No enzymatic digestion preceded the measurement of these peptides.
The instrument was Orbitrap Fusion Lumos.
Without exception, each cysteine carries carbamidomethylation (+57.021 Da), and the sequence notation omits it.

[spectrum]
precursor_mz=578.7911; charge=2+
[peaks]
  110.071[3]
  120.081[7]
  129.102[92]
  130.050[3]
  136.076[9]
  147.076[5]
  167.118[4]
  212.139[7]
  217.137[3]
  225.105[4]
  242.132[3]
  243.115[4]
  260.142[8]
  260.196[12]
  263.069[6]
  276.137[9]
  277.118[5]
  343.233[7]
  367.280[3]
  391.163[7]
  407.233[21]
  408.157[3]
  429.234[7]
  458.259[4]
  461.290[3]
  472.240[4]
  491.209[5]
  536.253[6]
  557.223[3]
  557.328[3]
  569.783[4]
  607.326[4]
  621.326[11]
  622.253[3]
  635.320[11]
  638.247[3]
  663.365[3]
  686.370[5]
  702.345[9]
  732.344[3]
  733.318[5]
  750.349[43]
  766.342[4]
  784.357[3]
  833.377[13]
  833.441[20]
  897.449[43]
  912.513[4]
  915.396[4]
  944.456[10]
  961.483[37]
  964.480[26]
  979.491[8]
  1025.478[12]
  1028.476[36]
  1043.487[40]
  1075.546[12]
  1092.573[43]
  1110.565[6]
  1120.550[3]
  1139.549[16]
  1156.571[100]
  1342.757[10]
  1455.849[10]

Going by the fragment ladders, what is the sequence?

Converting the precursor at m/z 578.7911 (2+) to neutral mass gives 1155.568 Da.

y-ion ladder, read starting at the C-terminus, from H2O plus a proton (19.018):
y2 260.196: +241.178 = a gap consistent with K + L/I
y3 407.233: +147.037 = M(+15.99)
y5 621.326: +214.093 = a gap consistent with D + V
y? 1028.476: +407.150 = a gap of unknown composition
From the final y ion to the whole peptide (MH+): 128.10 = K

b ions: N-terminus first, starting mass one proton (1.007):
b2 260.142: +259.135 = a gap consistent with K + M
b4 536.253: +276.111 = a gap consistent with E + F
b5 635.320: +99.067 = V
b6 750.349: +115.029 = D
b8 1025.478: +275.129 = a gap consistent with F + Q, or K + M(+15.99)
The gap from the last b ion to the whole peptide (MH+, less water) is 113.09, which corresponds to L/I

Across the two ladders, b 260.142 to the complement of y 1028.476: 131.04 = M
Across the two ladders, b 1025.478 to the complement of y 260.196: 128.09 = K

These steps get as far as KM[276.111 Da]VDM(ox)KL, leaving the gaps open. Any L could be I.

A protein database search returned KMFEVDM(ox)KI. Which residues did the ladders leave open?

FE weighs 276.111, for the gap of 276.111.
Total: 1155.567 Da calculated, 1155.568 Da from the precursor.

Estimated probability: 99%
Identified fragments: 120.081 is immonium F | 242.132 is b2-H2O+ | 243.115 is b2-NH3+ | 260.142 is b2+ | 260.196 is y2+ | 343.233 is y3-CH4SO+ | 391.163 is int DM(ox)K | 407.233 is y3+ | 408.157 is int MFE | 458.259 is y4-CH4SO+ | 491.209 is int FEVD | 536.253 is b4+ | 557.328 is y5-CH4SO+ | 569.783 is prec-H2O++ | 607.326 is a5+ | 621.326 is y5+ | 635.320 is b5+ | 686.370 is y6-CH4SO+ | 732.344 is b6-H2O+ | 733.318 is b6-NH3+ | 750.349 is b6+ | 833.441 is y7-CH4SO+ | 961.483 is b8-CH4SO+ | 964.480 is y8-CH4SO+ | 1025.478 is b8+ | 1028.476 is y8+ | 1156.571 is prec+